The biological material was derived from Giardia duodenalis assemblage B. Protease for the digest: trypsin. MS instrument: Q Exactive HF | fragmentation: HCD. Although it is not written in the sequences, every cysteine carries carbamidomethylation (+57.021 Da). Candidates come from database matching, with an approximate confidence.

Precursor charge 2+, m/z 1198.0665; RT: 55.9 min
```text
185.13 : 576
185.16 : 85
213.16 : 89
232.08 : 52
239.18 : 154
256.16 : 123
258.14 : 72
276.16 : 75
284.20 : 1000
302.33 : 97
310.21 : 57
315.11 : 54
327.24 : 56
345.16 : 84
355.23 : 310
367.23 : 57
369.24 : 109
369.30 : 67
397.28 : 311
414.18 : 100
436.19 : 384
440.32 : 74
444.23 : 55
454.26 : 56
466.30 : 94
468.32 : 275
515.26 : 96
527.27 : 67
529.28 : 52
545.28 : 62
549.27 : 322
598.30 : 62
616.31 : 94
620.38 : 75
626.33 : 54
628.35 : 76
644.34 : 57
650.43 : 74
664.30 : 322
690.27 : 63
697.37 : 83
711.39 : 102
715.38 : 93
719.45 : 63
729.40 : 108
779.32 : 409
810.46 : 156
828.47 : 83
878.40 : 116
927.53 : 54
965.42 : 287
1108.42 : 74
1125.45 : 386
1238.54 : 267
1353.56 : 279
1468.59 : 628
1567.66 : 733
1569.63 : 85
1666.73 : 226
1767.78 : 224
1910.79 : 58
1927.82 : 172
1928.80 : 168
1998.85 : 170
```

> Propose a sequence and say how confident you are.
ALVIACTVVDDICSVDDLCEK
Confidence: 99%

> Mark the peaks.
185.13 b(2)
185.16 int LV-CO
213.16 int LV
232.08 int AC
258.14 y(2)-H2O
276.16 y(2)
284.20 b(3)
345.16 int IAC
397.28 b(4)
436.19 y(3)
440.32 a(5)
444.23 int VIAC
468.32 b(5)
549.27 y(4)
628.35 b(6)
664.30 y(5)
711.39 b(7)-H2O
729.40 b(7)
779.32 y(6)
810.46 b(8)-H2O
828.47 b(8)
878.40 y(7)
927.53 b(9)
965.42 y(8)
1108.42 y(9)-NH3
1125.45 y(9)
1238.54 y(10)
1353.56 y(11)
1468.59 y(12)
1567.66 y(13)
1666.73 y(14)
1767.78 y(15)
1910.79 y(16)-NH3
1927.82 y(16)
1998.85 y(17)

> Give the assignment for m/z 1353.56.
m/z 1353.56, ion y(11), the last 11 residues (DICSVDDLCEK), charge 1+.

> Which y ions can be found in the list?
y2, y3, y4, y5, y6, y7, y8, y9, y10, y11, y12, y13, y14, y15, y16 and y17.

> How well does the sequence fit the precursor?
theoretical_mz=1198.0631; error=+2.8 ppm.